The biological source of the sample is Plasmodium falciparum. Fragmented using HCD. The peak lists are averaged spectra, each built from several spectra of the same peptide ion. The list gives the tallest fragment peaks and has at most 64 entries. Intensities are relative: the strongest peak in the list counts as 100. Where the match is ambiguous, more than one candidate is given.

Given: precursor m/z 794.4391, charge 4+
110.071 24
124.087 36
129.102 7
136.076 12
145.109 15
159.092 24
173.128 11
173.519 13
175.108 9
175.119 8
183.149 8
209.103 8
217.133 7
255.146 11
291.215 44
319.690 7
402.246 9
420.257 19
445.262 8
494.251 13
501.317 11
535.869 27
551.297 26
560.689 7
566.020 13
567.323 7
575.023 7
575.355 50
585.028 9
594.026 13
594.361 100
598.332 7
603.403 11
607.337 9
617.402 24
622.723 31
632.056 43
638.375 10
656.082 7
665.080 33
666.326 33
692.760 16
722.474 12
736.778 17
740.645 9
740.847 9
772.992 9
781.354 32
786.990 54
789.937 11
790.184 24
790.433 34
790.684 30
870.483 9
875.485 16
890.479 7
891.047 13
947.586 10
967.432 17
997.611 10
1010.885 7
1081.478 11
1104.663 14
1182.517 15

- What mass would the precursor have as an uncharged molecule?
  3173.727 Da = 4 × (m/z − 1.00728).

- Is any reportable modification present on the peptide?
  Yes, the following: an iTRAQ 4-plex tag on the N-terminus, an iTRAQ 4-plex tag on K7 and an iTRAQ 4-plex tag on K23.

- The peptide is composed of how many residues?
  A total of 23 residues.

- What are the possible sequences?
  (+144.10)-RGILTLK(+144.10)YPIEHGIITNWDDMEK(+144.10) (0.99)

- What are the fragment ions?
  {"Imm-H": 110.071, "Imm-Y": 136.076, "tag ion": 145.109, "Imm-W": 159.092, "y1": 291.215, "y2-H2O": 402.246, "y2": 420.257, "b7++": 535.869, "y3": 551.297, "b8++": 617.402, "b15+++": 665.080, "y4": 666.326, "b10++": 722.474, "b17+++": 736.778, "y5": 781.354, "b11++": 786.990, "precursor-H2O++++": 789.937, "precursor-NH3++++": 790.184, "precursor-NH3++++ isotope": 790.433, "precursor-NH3++++ 2nd isotope": 790.684, "b20+++": 875.485, "y6": 967.432, "y7": 1081.478, "b17++": 1104.663, "y8": 1182.517}